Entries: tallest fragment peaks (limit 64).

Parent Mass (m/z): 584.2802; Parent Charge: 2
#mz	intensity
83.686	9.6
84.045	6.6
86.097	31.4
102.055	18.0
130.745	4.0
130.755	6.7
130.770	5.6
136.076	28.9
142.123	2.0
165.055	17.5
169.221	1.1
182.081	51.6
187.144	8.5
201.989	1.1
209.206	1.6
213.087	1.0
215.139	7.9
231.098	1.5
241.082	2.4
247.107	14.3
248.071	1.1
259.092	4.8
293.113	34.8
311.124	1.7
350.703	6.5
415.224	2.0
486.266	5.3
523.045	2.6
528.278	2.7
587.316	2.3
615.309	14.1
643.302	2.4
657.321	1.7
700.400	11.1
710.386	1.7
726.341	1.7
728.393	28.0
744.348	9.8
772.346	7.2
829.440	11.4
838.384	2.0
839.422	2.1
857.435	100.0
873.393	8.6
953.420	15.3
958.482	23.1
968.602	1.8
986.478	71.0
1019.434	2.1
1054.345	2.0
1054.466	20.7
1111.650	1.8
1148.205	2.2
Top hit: LTDRELEEY (confidence 0.99)
Calculated mass: 1166.5455 Da | Mass error: +0.3 ppm | Intensity explained: 81% | Bond coverage: 7 of 8 | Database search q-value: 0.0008 | Residues the ladder does not order: D3-R4
Assignments:
m/z 84.045: Imm-E-18
m/z 86.097: Imm-L/I
m/z 102.055: Imm-E
m/z 136.076: Imm-Y
m/z 182.081: y(1)
m/z 187.144: a(2)
m/z 215.139: b(2)
m/z 231.098: int EE-28
m/z 241.082: int EE-18
m/z 259.092: int EE
m/z 293.113: y(2)-18
m/z 311.124: y(2)
m/z 486.266: b(4)
m/z 528.278: int RELE
m/z 587.316: a(5)
m/z 615.309: b(5)
m/z 700.400: a(6)
m/z 710.386: b(6)-18
m/z 728.393: b(6)
m/z 829.440: a(7)
m/z 839.422: b(7)-18
m/z 857.435: b(7)
m/z 953.420: y(7)
m/z 958.482: a(8)
m/z 986.478: b(8)
m/z 1054.466: y(8)

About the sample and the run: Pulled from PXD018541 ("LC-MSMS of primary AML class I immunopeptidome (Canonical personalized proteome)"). This one is from Homo sapiens. Sample details: material: leukemic blasts; clinical group: acute myeloid leukemia; extract: MHC class I peptides. Measurement was carried out with no protease digestion. Instrument of acquisition: Q Exactive HF.